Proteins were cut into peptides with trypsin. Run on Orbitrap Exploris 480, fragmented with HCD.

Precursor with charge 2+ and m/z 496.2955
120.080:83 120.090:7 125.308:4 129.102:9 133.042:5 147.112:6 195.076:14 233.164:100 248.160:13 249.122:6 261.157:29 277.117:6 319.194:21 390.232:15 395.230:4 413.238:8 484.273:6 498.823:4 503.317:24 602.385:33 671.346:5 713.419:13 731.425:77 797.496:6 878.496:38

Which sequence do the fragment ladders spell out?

A precursor at m/z 496.2955 with charge 2+ means a neutral mass of 990.576 Da.

y ions read from the C-terminal end; the starting point is water plus a proton (19.018):
y1 147.112: +128.094 = K
y2 248.160: +101.048 = T
y3 319.194: +71.034 = A
y4 390.232: +71.038 = A
y5 503.317: +113.085 = L/I
y6 602.385: +99.068 = V
y7 731.425: +129.040 = E
y8 878.496: +147.071 = F
Last y -> MH+ (whole peptide): 113.09 = L/I

With a calculated mass of 990.575 Da, LFEVLAATK is the matched peptide. These steps cannot tell L from I.

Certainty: firm
Interpreted peaks:
120.08	imm(F)
129.10	y1-H2O
147.11	y1
233.16	a2
248.16	y2
249.12	int FE-CO
261.16	b2
277.12	int FE
319.19	y3
390.23	y4
413.24	int EVLA
503.32	y5
602.39	y6
713.42	y7-H2O
731.43	y7
878.50	y8